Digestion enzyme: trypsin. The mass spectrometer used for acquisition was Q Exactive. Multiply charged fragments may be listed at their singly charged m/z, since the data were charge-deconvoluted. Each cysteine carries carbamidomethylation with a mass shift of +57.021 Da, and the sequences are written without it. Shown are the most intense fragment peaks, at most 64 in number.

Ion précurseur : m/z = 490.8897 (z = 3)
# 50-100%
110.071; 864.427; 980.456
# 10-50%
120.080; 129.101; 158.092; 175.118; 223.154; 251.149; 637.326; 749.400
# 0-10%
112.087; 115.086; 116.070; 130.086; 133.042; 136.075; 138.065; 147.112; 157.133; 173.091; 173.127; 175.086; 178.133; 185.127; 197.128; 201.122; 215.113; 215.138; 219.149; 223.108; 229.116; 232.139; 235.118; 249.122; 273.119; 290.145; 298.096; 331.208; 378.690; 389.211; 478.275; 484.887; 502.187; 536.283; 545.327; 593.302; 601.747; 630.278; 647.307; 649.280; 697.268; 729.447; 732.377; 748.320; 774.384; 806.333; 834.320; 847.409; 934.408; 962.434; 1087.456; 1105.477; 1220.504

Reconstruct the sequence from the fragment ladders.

The precursor at m/z 490.8897, charge 3+, has a neutral mass of 1469.647 Da.

y series read C-terminus first; origin at water plus a proton (19.018):
y1 175.118: +156.100 = R
y2 290.145: +115.027 = D
y3 389.211: +99.066 = V
y4 536.283: +147.072 = F
y5 637.326: +101.043 = T
y6 774.384: +137.058 = H
y7 934.408: +160.024 = C(+57.02)
y9 1105.477: +171.069 = a gap that may be G + N (this step gives no order)
y10 1220.504: +115.027 = D
Delta mass, final y ion to intact peptide (MH+): 250.15 = a gap that may be H + L/I (this step gives no order)

b fragments, read from the N-terminus, starting with one proton (1.007):
b2 251.149: +250.142 = a gap that may be H + L/I (this step gives no order)
b? 697.268: +446.119 = a stretch of undetermined residues
b? 834.320: +137.052 = H

Sequence with mass gaps: [250.142 Da]D[171.069 Da]CHTFVDR.

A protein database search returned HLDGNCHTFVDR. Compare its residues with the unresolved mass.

250.142 = HL (calculated 250.143)
171.069 = GN (calculated 171.064)
Total: 1469.647 Da calculated, 1469.647 Da from the precursor.

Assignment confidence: secure
Peak annotations:
- y1+, 175.12
- y2+, 290.15
- y3+, 389.21
- y4+, 536.28
- y5+, 637.33
- y6+, 774.38
- y7+, 934.41
- y9+, 1105.48
- y10+, 1220.50
- b2+, 251.15
- b6+, 697.27
- b7+, 834.32
- y1-NH3+, 158.09
- y2-NH3+, 273.12
- y6-H2O++, 378.69
- y10-H2O++, 601.75
- a2+, 223.15
- a7+, 806.33
- p-H2O+++, 484.89
- internal LD-CO, 201.12
- internal LD, 229.12
- internal TF, 249.12
- internal CH, 298.10
- immonium H, 110.07
- immonium R-NH3, 112.09
- immonium F, 120.08
- immonium C(cam), 133.04